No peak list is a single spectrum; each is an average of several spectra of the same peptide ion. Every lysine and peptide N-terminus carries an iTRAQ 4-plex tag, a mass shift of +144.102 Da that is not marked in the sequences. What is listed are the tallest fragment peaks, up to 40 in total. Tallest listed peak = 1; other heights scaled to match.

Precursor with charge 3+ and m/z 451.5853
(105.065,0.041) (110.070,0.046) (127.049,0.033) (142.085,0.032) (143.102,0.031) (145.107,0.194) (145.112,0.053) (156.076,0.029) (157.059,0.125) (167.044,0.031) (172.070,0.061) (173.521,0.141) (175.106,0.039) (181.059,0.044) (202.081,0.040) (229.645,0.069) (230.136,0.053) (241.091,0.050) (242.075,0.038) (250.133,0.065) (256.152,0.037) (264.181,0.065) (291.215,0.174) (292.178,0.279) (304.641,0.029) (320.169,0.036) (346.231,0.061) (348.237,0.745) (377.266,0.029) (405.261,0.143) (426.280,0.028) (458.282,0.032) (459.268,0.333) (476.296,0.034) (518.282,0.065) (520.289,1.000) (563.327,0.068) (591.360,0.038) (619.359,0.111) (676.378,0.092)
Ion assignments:
| m/z | ion |
|---|---|
| 145.107 | whole tag |
| 172.070 | internal GN |
| 202.081 | internal NS |
| 230.136 | y3-NH3++ |
| 264.181 | a1 |
| 291.215 | y1 |
| 292.178 | b1 |
| 348.237 | y2 |
| 377.266 | a2 |
| 405.261 | b2 |
| 458.282 | y3-H2O |
| 459.268 | y3-NH3 |
| 476.296 | y3 |
| 520.289 | b3 |
| 563.327 | y4 |
| 591.360 | a4 |
| 619.359 | b4 |
| 676.378 | b5 |
Best candidate: FIDVGNSQGK, probability 99%
Theoretical neutral mass: 1351.7339 Da | Explained intensity: 76% | Cleavages seen: 9 of 9

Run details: The sample comes from Plasmodium falciparum. Dissociation method: HCD.